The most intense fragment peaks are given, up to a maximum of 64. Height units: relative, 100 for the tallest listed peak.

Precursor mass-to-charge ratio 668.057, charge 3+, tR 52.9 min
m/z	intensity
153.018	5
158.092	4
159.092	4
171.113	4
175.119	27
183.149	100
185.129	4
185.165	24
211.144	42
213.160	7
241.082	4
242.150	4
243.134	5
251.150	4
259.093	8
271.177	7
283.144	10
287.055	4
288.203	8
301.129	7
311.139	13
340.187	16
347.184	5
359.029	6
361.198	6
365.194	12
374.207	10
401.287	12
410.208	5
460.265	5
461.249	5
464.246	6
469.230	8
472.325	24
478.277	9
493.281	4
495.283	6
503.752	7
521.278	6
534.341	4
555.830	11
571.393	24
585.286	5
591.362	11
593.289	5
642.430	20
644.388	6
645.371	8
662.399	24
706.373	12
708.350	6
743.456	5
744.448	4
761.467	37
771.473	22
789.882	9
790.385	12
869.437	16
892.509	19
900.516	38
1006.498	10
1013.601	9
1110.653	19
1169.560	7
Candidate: QVHLLAVMPIEEAVAILR
Confidence in the match: high
Also possible: none found
Theoretical neutral mass: 2001.1445 Da
Share of listed intensity explained: 73%
Cleavages seen: 15 of 17
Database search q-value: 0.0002
Measured neutral mass: 2001.149 Da
Order taken from the database: Q1-H3
Ion assignments:
183.149 → int. PI-28
211.144 → int. PI
900.516 → y8
761.467 → b7
175.119 → y1
571.393 → y5
662.399 → b6
472.325 → y4
771.473 → y7
642.430 → y6
1110.653 → y10
892.509 → b8
340.187 → int. PIE
401.287 → y3
365.194 → b3
591.362 → b5
555.830 → y10^2
1013.601 → y9
478.277 → b4
469.230 → int. PIEE
288.203 → y2
645.371 → b6-17
259.093 → int. EE
271.177 → y2-17
644.388 → b6-18
495.283 → b9^2
461.249 → b4-17
347.184 → b3-18
243.134 → int. IE
460.265 → b4-18
743.456 → b7-18
241.082 → int. EE-18
251.150 → int. HL
171.113 → int. AV
242.150 → int. AVA
744.448 → b7-17
158.092 → y1-17
185.129 → int. LA
Apparently also in the isolation window: VLPIYFVYHYLETTSR, charge 3, m/z 667.69; its peaks: b2 213.160, y4 464.246, y5 593.289, y6 706.373, y7 869.437, y8 1006.498, y9 1169.560

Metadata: Source organism: Vibrio anguillarum. Proteins were subjected to digestion with trypsin. Fragment spectra were generated by HCD and measured on Q Exactive.